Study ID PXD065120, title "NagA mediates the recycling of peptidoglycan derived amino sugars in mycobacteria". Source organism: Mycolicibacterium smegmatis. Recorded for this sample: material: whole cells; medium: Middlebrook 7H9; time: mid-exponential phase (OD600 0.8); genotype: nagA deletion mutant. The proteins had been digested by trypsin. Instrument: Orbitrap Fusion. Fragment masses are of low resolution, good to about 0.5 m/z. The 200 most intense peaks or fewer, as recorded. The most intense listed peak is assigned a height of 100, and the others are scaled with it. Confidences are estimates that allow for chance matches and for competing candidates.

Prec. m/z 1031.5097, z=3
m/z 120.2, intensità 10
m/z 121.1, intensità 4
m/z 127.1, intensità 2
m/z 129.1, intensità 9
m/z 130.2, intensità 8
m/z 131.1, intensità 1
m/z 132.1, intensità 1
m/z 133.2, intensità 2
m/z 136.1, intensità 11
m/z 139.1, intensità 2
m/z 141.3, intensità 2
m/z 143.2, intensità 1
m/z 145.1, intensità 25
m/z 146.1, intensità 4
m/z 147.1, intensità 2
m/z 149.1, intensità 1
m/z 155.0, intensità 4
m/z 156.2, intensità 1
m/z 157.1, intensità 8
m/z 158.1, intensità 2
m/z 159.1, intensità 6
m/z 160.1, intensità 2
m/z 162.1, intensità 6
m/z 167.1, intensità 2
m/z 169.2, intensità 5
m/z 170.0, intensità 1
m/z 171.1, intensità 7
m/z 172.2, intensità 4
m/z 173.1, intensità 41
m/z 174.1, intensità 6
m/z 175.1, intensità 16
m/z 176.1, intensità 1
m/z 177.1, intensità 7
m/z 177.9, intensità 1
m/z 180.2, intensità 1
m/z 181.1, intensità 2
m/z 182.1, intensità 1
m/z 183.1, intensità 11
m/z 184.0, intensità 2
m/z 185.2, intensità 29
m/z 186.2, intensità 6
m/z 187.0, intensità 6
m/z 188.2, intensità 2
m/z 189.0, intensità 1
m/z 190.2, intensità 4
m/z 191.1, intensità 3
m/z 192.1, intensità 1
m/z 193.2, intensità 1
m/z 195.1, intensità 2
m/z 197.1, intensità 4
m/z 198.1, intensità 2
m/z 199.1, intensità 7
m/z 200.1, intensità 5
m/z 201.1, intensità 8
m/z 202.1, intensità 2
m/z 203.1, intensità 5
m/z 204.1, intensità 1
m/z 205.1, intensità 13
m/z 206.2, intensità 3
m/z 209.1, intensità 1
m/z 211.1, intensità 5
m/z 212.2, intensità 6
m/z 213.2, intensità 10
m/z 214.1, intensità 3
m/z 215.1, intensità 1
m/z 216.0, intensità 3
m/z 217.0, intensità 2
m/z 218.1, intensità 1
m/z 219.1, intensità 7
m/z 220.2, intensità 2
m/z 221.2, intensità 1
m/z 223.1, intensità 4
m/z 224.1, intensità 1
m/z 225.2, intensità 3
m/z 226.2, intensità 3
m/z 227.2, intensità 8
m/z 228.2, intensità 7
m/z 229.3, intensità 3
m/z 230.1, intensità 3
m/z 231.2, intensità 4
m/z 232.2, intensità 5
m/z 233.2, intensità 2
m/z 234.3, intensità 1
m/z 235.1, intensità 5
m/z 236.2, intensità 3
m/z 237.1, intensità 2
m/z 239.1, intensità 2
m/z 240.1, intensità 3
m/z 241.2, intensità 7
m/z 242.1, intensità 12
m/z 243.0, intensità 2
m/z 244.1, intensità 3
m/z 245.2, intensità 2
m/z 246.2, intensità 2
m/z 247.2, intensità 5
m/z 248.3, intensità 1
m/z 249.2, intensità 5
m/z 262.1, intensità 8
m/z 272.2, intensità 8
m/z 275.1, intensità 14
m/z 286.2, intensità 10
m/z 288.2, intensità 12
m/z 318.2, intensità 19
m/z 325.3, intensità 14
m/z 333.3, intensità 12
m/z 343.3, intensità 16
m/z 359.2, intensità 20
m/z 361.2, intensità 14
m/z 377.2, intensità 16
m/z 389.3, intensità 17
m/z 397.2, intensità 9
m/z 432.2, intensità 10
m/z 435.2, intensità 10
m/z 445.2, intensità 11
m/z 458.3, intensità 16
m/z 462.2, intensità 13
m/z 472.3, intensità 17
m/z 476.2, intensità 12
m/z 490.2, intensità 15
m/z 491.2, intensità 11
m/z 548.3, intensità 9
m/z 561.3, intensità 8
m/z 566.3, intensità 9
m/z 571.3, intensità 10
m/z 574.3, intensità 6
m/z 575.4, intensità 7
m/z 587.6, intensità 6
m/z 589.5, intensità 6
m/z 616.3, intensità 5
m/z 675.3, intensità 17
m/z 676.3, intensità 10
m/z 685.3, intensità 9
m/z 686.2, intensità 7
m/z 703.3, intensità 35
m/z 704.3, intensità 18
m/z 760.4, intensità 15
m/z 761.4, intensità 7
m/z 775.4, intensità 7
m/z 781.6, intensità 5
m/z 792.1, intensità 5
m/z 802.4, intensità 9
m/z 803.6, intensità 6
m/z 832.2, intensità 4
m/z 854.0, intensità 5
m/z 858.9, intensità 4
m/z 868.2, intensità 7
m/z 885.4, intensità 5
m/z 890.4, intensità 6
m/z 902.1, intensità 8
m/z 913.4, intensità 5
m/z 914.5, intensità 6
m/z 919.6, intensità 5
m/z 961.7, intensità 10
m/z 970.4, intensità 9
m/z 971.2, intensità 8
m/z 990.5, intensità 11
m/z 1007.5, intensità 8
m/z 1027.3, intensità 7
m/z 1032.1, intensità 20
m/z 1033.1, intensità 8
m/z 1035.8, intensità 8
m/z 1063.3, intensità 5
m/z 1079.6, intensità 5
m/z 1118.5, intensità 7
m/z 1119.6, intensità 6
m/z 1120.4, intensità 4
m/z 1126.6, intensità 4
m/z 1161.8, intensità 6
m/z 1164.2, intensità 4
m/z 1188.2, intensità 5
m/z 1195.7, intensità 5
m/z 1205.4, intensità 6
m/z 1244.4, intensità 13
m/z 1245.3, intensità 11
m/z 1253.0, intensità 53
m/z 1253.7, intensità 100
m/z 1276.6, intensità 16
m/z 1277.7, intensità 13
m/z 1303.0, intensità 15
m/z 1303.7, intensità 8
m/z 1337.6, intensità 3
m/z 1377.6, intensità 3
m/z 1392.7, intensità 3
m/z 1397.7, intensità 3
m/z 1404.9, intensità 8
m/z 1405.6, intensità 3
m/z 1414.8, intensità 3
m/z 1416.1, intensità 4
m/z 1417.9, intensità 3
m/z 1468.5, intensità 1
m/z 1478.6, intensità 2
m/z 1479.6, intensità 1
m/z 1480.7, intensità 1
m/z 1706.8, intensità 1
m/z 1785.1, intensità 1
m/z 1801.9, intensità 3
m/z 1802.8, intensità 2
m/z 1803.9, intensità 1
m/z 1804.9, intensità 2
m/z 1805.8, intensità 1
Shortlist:
- TAIGFVPSYSMHPIISDGTQTEWLQASR, very strong, 99%
Monoisotopic mass: 3091.5073 Da
Precursor error: -0.0 ppm
Cleavages seen: 16 of 27
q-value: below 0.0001
Protein: Histidinol-phosphate aminotransferase (hisC, A0QX82)
Protein positions: 117-144
Measured neutral mass: 3091.507 Da
Stretches of unproven order: T1-A2, P7-M11, P13-D17, G18-T19, L24-Q25
Fragment annotation:
y22^2+	1253.0
b2	173.1
a2	145.1
b5-H2O	472.3
y1	175.1
y11	1276.6
b4	343.3
y6	760.4
b5	490.2
b4-H2O	325.3
y11 13C	1277.7
a5	462.2
y3	333.3
immonium Y	136.1
y8	990.5
y7^2+	445.2
immonium F	120.2
b3	286.2
b6-H2O	571.3
y17^2+	970.4
y2	262.1
y1-H2O	157.1
y6 13C	761.4
y9	1118.5
b6	589.5
y5	574.3
immonium W	159.1
y2-H2O	244.1
y16	1801.9
y16 13C	1802.8